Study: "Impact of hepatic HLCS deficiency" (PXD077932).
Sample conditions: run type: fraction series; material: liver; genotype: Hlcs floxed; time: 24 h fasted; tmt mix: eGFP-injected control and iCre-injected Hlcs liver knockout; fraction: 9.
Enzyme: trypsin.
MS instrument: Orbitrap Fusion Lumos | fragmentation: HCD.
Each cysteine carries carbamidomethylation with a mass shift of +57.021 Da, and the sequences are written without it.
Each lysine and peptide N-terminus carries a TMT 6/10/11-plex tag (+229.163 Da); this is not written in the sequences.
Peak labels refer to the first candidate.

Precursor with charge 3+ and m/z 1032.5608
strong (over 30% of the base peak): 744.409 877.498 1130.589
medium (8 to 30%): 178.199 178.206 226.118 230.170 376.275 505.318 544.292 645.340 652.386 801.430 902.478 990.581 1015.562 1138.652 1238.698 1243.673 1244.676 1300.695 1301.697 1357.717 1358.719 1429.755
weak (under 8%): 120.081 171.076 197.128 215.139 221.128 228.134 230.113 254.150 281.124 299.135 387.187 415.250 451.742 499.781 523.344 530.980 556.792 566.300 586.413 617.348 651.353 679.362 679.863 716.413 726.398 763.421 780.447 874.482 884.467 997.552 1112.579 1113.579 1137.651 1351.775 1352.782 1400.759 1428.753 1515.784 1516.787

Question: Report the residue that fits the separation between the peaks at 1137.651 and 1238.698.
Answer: Between the peaks lies a gap of 101.047, matching threonine (T), for which the residue mass is 101.048.

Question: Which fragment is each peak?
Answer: 376.275 -> y1; 505.318 -> y2; 652.386 -> y3; 780.447 -> y4; 877.498 -> y5; 990.581 -> y6; 1137.651 -> y7; 1238.698 -> y8; 1351.775 -> y9; 415.250 -> b2; 544.292 -> b3; 645.340 -> b4; 744.409 -> b5; 801.430 -> b6; 902.478 -> b7; 1015.562 -> b8; 1130.589 -> b9; 1243.673 -> b10; 1300.695 -> b11; 1357.717 -> b12; 1428.753 -> b13; 1515.784 -> b14; 763.421 -> y4-NH3; 726.398 -> b5-H2O; 884.467 -> b7-H2O; 997.552 -> b8-H2O; 1112.579 -> b9-H2O; 617.348 -> a4; 716.413 -> a5; 874.482 -> a7; 1400.759 -> a13; 197.128 -> int. TL-H2O; 215.139 -> int. TL; 226.118 -> int. PQ; 228.134 -> int. LGG; 230.113 -> int. TQ; 387.187 -> int. ETVG; 120.081 -> imm F; 230.170 -> tag ion; 1113.579 -> b9-H2O M+1; 1138.652 -> y7 M+1; 1244.676 -> b10 M+1; 1301.697 -> b11 M+1; 1352.782 -> y9 M+1; 1358.719 -> b12 M+1; 1516.787 -> b14 M+1

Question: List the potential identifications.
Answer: GQETVGTLDLGGASTQITFLPQFEK, firm, 99%

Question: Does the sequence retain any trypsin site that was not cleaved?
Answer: No missed sites.

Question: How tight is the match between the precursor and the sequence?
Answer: Compared with the calculated m/z (1032.5604), the error amounts to +0.4 ppm.